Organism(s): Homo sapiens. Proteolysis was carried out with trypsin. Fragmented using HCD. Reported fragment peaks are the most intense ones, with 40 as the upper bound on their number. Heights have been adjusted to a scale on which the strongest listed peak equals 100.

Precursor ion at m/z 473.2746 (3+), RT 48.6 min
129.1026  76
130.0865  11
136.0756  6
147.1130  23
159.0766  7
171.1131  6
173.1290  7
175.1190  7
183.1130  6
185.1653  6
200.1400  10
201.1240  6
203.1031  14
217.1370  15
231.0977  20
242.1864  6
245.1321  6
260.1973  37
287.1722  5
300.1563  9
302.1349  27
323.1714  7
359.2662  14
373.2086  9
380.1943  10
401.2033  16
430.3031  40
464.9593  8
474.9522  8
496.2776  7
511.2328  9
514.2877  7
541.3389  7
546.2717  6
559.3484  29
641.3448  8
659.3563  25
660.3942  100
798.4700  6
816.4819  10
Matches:
1) AKMLSAGVTEAVLK (confidence 0.99)
Modified residues: none; Molecular formula: C62H112N16O19S; Calculated mass: 1416.8010 Da; Bonds covered: 9 of 13; Protein match: Rap1 GTPase-GDP dissociation stimulator 1 (RAP1GDS1, P52306); Organism: Homo sapiens; Neutral mass: 1416.802 Da
What each peak is:
147.1130: y1
260.1973: y2
359.2662: y3
430.3031: y4
559.3484: y5
660.3942: y6
816.4819: y8
200.1400: b2
659.3563: b7
129.1026: y1-H2O
130.0865: y1-NH3
242.1864: y2-H2O
541.3389: y5-H2O
798.4700: y8-H2O
183.1130: b2-NH3
641.3448: b7-H2O
159.0766: int. SA
171.1131: int. AV
173.1290: int. LS-CO
201.1240: int. LS
203.1031: int. TE-CO
217.1370: int. ML-CO
231.0977: int. TE
245.1321: int. ML
300.1563: int. EAV
302.1349: int. TEA
401.2033: int. VTEA